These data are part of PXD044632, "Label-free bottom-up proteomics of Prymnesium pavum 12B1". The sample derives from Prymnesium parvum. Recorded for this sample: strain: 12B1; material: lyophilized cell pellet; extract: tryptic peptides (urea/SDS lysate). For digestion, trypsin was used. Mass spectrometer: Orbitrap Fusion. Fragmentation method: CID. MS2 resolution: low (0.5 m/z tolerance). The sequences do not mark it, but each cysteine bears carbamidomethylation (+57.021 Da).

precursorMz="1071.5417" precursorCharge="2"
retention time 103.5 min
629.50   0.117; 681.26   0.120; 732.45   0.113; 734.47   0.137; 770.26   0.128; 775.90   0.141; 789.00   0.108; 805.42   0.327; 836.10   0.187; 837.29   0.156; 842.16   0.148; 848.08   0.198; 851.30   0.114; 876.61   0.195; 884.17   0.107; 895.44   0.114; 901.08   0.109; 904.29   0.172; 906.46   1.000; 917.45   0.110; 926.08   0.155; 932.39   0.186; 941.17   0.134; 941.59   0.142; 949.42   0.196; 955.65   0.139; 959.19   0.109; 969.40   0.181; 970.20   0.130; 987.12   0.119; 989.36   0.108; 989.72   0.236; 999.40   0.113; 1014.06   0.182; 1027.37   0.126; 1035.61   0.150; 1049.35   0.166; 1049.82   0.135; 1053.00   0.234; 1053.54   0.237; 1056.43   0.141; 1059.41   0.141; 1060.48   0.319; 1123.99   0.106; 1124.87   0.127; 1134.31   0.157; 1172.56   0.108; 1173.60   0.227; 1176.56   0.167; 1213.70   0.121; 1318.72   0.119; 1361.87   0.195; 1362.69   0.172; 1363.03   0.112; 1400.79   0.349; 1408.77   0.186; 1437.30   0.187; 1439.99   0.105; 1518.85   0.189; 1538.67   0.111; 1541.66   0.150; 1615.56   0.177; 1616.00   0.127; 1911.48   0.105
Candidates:
  ACVPVSQGGLLALAAADDAASGK - 0.99
Mods: only the fixed ones | Elemental formula: C90H152N26O32S | Calculated mass: 2141.0787 Da | Intensity explained: 27% | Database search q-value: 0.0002 | Source protein: Uncharacterized protein (AB1Y20_008400, A0AB34IT06) | Observed mass: 2141.069 Da
Marked peaks:
629.50   0.117 ?; 681.26   0.120 ?; 732.45   0.113 ?; 734.47   0.137 y8+; 770.26   0.128 ?; 775.90   0.141 ?; 789.00   0.108 ?; 805.42   0.327 y9+; 836.10   0.187 ?; 837.29   0.156 ?; 842.16   0.148 ?; 848.08   0.198 ?; 851.30   0.114 ?; 876.61   0.195 ?; 884.17   0.107 ?; 895.44   0.114 ?; 901.08   0.109 ?; 904.29   0.172 ?; 906.46   1.000 y20++; 917.45   0.110 ?; 926.08   0.155 ?; 932.39   0.186 ?; 941.17   0.134 ?; 941.59   0.142 ?; 949.42   0.196 ?; 955.65   0.139 ?; 959.19   0.109 ?; 969.40   0.181 b10+; 970.20   0.130 b10+ M+1; 987.12   0.119 ?; 989.36   0.108 y11+; 989.72   0.236 ?; 999.40   0.113 ?; 1014.06   0.182 ?; 1027.37   0.126 ?; 1035.61   0.150 ?; 1049.35   0.166 ?; 1049.82   0.135 ?; 1053.00   0.234 ?; 1053.54   0.237 ?; 1056.43   0.141 ?; 1059.41   0.141 ?; 1060.48   0.319 y12+; 1123.99   0.106 ?; 1124.87   0.127 ?; 1134.31   0.157 ?; 1172.56   0.108 ?; 1173.60   0.227 y13+; 1176.56   0.167 ?; 1213.70   0.121 ?; 1318.72   0.119 ?; 1361.87   0.195 ?; 1362.69   0.172 ?; 1363.03   0.112 ?; 1400.79   0.349 y16+; 1408.77   0.186 b15+; 1437.30   0.187 ?; 1439.99   0.105 ?; 1518.85   0.189 ?; 1538.67   0.111 ?; 1541.66   0.150 ?; 1615.56   0.177 ?; 1616.00   0.127 ?; 1911.48   0.105 ?